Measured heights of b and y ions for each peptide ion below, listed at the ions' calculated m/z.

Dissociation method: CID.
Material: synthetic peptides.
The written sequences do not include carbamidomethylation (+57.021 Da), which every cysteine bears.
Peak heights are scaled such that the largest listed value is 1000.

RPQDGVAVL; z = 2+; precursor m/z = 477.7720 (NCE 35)
{231.17, 50} [y2+]
{254.16, 10} [b2+]
{302.21, 10} [y3+]
{362.69, 100} [b7++]
{412.22, 1000} [b8++]
{653.34, 50} [b6+]
{724.37, 220} [b7+]
{823.44, 160} [b8+]

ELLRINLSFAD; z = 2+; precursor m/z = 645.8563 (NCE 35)
{205.08, 70} [y2+]
{243.13, 20} [b2+]
{352.15, 80} [y3+]
{356.22, 10} [b3+]
{370.23, 30} [b6++]
{426.77, 10} [b7++]
{439.18, 190} [y4+]
{468.25, 10} [y8++]
{470.28, 20} [b8++]
{512.32, 120} [b4+]
{524.79, 50} [y9++]
{543.82, 240} [b9++]
{552.27, 110} [y5+]
{579.34, 1000} [b10++]
{581.33, 80} [y10++]
{625.40, 110} [b5+]
{666.31, 40} [y6+]
{739.45, 70} [b6+]
{779.39, 90} [y7+]
{852.53, 270} [b7+]
{935.49, 40} [y8+]
{939.56, 180} [b8+]
{1048.58, 20} [y9+]
{1086.63, 190} [b9+]
{1157.67, 20} [b10+]

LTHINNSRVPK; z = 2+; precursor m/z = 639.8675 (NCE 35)
{244.17, 222} [y2+]
{290.17, 32} [b5++]
{343.23, 63} [y3+]
{347.19, 16} [b6++]
{352.20, 222} [b3+]
{464.27, 32} [y8++]
{465.28, 127} [b4+]
{468.75, 190} [b8++]
{499.34, 32} [y4+]
{518.29, 206} [b9++]
{532.80, 1000} [y9++]
{566.81, 190} [b10++]
{579.32, 159} [b5+]
{583.33, 254} [y10++]
{586.37, 159} [y5+]
{693.37, 63} [b6+]
{700.41, 111} [y6+]
{780.40, 32} [b7+]
{814.45, 540} [y7+]
{927.54, 270} [y8+]
{936.50, 111} [b8+]
{1035.57, 587} [b9+]
{1064.60, 48} [y9+]
{1132.62, 32} [b10+]

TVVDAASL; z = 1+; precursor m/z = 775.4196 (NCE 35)
{300.19, 11} [b3+]
{361.21, 21} [y4+]
{415.22, 85} [b4+]
{476.24, 106} [y5+]
{486.26, 181} [b5+]
{557.29, 1000} [b6+]
{575.30, 223} [y6+]
{644.33, 883} [b7+]

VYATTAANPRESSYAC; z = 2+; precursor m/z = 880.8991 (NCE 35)
{250.09, 20} [y2+]
{334.18, 20} [b3+]
{413.15, 30} [y3+]
{435.22, 20} [b4+]
{500.18, 70} [y4+]
{536.27, 10} [b5+]
{587.21, 20} [y5+]
{607.31, 60} [b6+]
{663.79, 10} [y12++]
{674.83, 20} [b13++]
{678.35, 80} [b7+]
{714.31, 100} [y13++]
{716.26, 30} [y6+]
{749.83, 100} [y14++]
{756.36, 120} [b14++]
{792.39, 530} [b8+]
{831.36, 20} [y15++]
{872.36, 20} [y7+]
{969.41, 1000} [y8+]
{1045.54, 60} [b10+]
{1083.45, 600} [y9+]
{1154.49, 450} [y10+]
{1174.59, 60} [b11+]
{1225.53, 230} [y11+]
{1261.62, 80} [b12+]
{1326.57, 120} [y12+]
{1348.65, 80} [b13+]
{1427.62, 50} [y13+]
{1498.66, 30} [y14+]
{1511.71, 180} [b14+]
{1582.75, 90} [b15+]

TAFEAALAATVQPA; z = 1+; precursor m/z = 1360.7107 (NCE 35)
{775.40, 353} [b8+]
{846.44, 647} [b9+]
{947.48, 353} [b10+]
{1046.55, 941} [b11+]
{1174.61, 1000} [b12+]
{1271.66, 59} [b13+]

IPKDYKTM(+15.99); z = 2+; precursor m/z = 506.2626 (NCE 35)
{166.05, 20} [y1+]
{211.14, 30} [b2+]
{267.10, 20} [y2+]
{339.24, 40} [b3+]
{395.20, 10} [y3+]
{401.19, 470} [y6++]
{449.72, 1000} [y7++]
{454.27, 60} [b4+]
{558.26, 70} [y4+]
{673.29, 170} [y5+]
{745.42, 40} [b6+]
{801.38, 120} [y6+]
{898.43, 40} [y7+]

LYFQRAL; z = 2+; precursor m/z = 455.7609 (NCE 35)
{203.14, 10} [y2+]
{277.15, 330} [b2+]
{317.69, 80} [y5++]
{359.24, 60} [y3+]
{390.21, 120} [b6++]
{399.22, 80} [y6++]
{424.22, 60} [b3+]
{487.30, 130} [y4+]
{552.28, 20} [b4+]
{634.37, 1000} [y5+]
{708.38, 20} [b5+]
{779.42, 60} [b6+]
{797.43, 60} [y6+]

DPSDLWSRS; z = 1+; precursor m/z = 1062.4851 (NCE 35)
{648.35, 120} [y5+]
{850.41, 20} [y7+]
{947.46, 1000} [y8+]
{957.44, 20} [b8+]